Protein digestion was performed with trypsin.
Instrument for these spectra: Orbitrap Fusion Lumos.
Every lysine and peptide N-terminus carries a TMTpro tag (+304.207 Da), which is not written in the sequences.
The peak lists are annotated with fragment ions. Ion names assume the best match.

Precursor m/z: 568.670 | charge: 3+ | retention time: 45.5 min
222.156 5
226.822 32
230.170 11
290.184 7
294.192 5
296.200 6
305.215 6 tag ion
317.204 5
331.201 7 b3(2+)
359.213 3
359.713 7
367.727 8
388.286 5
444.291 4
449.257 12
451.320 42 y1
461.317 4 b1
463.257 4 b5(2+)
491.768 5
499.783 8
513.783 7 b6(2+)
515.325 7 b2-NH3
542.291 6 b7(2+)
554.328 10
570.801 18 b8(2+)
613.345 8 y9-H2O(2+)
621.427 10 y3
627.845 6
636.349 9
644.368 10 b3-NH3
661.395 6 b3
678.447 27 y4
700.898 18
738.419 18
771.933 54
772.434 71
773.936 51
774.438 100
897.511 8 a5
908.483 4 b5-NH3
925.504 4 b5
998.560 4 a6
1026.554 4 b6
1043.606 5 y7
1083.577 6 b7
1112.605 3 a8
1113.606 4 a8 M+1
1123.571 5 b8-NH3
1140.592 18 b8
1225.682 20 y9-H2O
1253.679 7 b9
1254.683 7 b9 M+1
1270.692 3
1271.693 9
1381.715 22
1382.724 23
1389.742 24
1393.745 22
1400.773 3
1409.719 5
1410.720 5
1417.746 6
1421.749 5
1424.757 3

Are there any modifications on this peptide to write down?
No, nothing to report.

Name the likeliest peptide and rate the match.
- RAETYTGGLK	firm, 99%

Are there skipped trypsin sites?
Number missed: 1, directly after R1.

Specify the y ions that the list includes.
y1, y3, y4 and y7.

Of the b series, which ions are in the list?
b1, b3, b5, b6, b7, b8 and b9.